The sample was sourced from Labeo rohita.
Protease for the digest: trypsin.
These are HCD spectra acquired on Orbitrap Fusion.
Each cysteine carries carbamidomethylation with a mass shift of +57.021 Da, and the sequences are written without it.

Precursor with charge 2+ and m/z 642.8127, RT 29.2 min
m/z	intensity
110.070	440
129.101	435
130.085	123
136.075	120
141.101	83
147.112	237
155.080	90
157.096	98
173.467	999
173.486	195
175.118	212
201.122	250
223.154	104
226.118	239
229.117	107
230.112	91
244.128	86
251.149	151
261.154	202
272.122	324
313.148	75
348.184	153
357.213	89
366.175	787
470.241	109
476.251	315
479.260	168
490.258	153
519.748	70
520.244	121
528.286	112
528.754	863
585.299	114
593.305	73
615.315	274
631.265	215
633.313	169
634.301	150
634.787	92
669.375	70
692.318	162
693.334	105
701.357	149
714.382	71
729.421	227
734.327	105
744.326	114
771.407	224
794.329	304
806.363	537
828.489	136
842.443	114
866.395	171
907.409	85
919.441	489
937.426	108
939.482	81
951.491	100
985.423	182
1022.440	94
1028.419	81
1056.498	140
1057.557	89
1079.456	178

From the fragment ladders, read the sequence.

With a charge of 2+, the precursor at m/z 642.8127 amounts to 1283.611 Da as a neutral molecule.

y-ion series, C-terminus onward, starting at 19.018 (water plus a proton):
y1 147.112: +128.094 = K
y2 261.154: +114.042 = N
y3 348.184: +87.030 = S
y5 490.258: +142.074 = perhaps A + A
y7 692.318: +202.060 = a gap, perhaps A + M, or D + S
y8 806.363: +114.045 = N
y9 919.441: +113.078 = L/I
y10 1056.498: +137.057 = H
Step from the final y ion to the whole peptide (MH+): 228.12 = a gap, perhaps D + L/I, or E + V

b series, read from the N-terminus, starting from a proton (1.007):
b2 229.117: +228.110 = a gap, perhaps D + L/I, or E + V, or M + P
b3 366.175: +137.058 = H
b4 479.260: +113.085 = L/I
b5 593.305: +114.045 = N
b 866.395: +273.090 = a gap, not read here
b 937.426: +71.031 = A
Interval from the last b ion to the full peptide (MH+ less H2O): 329.18 = a gap, not read here

Joining the ladders at b 866.395 and y 490.258: 71.03 = A

So far the sequence reads <228.110>HLN<202.060>AASNK, with masses in place of the unread parts. Any L could be I.

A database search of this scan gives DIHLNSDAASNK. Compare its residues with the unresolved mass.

DI weighs 228.111, for the gap of 228.110.
SD weighs 202.059, for the gap of 202.060.
The whole peptide comes to 1283.611 Da, against 1283.611 measured.

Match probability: 99%
Assigned peaks: y1+ at 147.112, y2+ at 261.154, y3+ at 348.184, y5+ at 490.258, y7+ at 692.318, y8+ at 806.363, y9+ at 919.441, y10+ at 1056.498, y10++ at 528.754, y11++ at 585.299, b2+ at 229.117, b3+ at 366.175, b4+ at 479.260, b5+ at 593.305, b8+ at 866.395, b9+ at 937.426, y1-H2O+ at 129.101, y1-NH3+ at 130.085, y2-NH3+ at 244.128, y10-H2O++ at 519.748, y10-NH3++ at 520.244, a2+ at 201.122, precursor-NH3++ at 634.301, int IH-CO at 223.154, int AAS at 230.112, int IH at 251.149, immonium H at 110.070